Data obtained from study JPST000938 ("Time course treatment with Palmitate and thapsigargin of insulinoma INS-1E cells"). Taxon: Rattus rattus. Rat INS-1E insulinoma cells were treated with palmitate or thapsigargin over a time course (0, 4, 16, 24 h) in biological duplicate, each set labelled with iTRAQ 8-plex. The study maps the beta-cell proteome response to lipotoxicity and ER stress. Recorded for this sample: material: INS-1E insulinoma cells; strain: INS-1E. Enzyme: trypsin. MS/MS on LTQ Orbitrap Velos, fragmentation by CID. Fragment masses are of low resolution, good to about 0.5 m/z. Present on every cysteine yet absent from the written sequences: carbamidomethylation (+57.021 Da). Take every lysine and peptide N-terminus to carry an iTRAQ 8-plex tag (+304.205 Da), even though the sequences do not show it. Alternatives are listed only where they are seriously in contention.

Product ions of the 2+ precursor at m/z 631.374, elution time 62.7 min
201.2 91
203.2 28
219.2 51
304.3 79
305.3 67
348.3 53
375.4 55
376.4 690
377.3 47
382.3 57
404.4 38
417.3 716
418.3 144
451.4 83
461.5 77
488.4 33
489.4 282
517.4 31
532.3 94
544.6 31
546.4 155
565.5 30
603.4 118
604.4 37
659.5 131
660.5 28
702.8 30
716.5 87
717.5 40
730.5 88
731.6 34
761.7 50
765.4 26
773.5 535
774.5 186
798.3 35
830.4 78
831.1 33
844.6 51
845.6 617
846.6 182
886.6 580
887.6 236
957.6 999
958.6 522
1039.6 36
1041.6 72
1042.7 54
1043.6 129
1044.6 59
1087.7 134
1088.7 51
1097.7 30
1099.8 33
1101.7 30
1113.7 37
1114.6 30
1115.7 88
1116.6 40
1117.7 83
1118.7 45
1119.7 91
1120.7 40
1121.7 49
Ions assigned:
ion	m/z
y_2 +ER	304.3
y_3 +L	417.3
y_4 +D	532.3
y_5 +A	603.4
y_6 +L	716.5
y_7 +G	773.5
y_8 +L	886.6
b_1 +A	376.4
b_2 +L	489.4
b_3 +G	546.4
b_4 +L	659.5
b_5 +A	730.5
b_6 +D	845.6
b_8 +LE	1087.7
a_1	348.3
a_2	461.5
b_1 isotope	377.3
y_3 isotope	418.3
y_5 isotope	604.4
b_4 isotope	660.5
y_6 isotope	717.5
b_5 isotope	731.6
y_7 isotope	774.5
b_6 isotope	846.6
y_8 isotope	887.6
b_8 isotope	1088.7
Proposed sequence: ALGLADLER (prob. 99%)
PTMs: only the fixed ones | Chemical formula: C48[13C]7H96N15[15N]O17 | Backbone bonds with an ion: 8 of 8 | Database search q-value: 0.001 | Protein match: HECT and RLD domain containing E3 ubiquitin protein ligase family member 1 (Herc1, A0A0G2JTT6) | Neutral mass: 1260.733 Da